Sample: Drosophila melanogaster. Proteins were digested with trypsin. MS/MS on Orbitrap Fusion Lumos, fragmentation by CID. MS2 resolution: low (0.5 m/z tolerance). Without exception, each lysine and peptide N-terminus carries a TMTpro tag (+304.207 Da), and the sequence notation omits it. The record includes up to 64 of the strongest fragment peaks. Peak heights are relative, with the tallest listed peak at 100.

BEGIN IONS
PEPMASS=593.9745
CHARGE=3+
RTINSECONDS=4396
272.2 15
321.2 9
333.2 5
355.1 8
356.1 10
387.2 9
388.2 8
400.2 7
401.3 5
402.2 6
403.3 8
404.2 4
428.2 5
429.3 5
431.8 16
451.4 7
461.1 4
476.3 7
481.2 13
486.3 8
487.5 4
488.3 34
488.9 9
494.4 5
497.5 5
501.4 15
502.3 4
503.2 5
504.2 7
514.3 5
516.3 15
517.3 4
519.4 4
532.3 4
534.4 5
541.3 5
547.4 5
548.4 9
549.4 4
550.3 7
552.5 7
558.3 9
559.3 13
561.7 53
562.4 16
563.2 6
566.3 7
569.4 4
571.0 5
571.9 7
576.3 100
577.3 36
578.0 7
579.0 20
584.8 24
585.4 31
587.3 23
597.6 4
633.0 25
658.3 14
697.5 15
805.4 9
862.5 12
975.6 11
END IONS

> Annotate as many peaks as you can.
561.7 = b7++ | 488.3 = b6++ | 633.0 = b9++ | 587.3 = y5 | 272.2 = y2 | 697.5 = b10++ | 516.3 = y4 | 658.3 = y6 | 862.5 = b5 | 975.6 = b6 | 805.4 = y7 | 387.2 = y3 | 403.3 = y7++ | 517.3 = y4 isotope

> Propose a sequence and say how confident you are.
* VEEAELFAAEDPR (prob. 0.99)

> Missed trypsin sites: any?
It has none.

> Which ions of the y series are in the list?
y2, y3, y4, y5, y6 and y7.